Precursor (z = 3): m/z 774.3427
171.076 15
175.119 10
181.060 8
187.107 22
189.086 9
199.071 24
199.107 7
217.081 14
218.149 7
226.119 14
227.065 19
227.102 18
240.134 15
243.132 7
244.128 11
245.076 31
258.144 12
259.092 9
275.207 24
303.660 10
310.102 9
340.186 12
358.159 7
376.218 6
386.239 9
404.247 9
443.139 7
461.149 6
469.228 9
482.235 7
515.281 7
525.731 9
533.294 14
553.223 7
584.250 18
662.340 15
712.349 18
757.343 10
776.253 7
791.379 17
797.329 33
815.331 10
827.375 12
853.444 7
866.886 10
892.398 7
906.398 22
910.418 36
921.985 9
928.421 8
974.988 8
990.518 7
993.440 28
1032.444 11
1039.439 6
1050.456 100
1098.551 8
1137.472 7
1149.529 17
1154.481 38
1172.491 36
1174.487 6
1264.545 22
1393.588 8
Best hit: ESEDKPEIEDVGSDEEEEKK - firm
Mods: none; Chemical formula: C94H149N23O45; Theoretical neutral mass: 2320.0078 Da; Backbone bonds with an ion: 15 of 19; From protein: Heat shock protein HSP 90-alpha (HSP90AA1, P07900); Residues: 251-270; Taxon: Homo sapiens; Order not fixed by the main ion series: E1-S2, E3-D4, P6-E7
Peaks accounted for:
1050.456  y(9)
1154.481  b(10)-H2O
910.418  b(8)-H2O
1172.491  b(10)
797.329  b(7)-H2O
245.076  internal ED
993.440  y(8)
199.071  b(2)-H2O
275.207  y(2)
906.398  y(7)
1264.545  y(11)
227.065  internal ED-H2O
227.102  internal PE
584.250  internal PEIED
791.379  y(6)
1149.529  y(10)
662.340  y(5)
533.294  y(4)
217.081  b(2)
258.144  y(4)-H2O++
340.186  internal PEI
1032.444  y(9)-H2O
244.128  internal DK
866.886  y(15)++
815.331  b(7)
259.092  internal EE
189.086  a(2)
525.731  y(9)++
469.228  internal PEIE
404.247  y(3)
386.239  y(3)-H2O
928.421  b(8)
1393.588  y(12)
443.139  b(4)-H2O
358.159  internal IED
199.107  internal PE-CO
515.281  y(4)-H2O
243.132  internal EI
461.149  b(4)
1039.439  b(9)-H2O

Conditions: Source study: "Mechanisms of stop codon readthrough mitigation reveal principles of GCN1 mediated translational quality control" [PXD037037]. The study's record names Caenorhabditis elegans and Homo sapiens. The peptides come from proteins digested with trypsin. MS2 spectra: HCD, acquired on Q Exactive HF.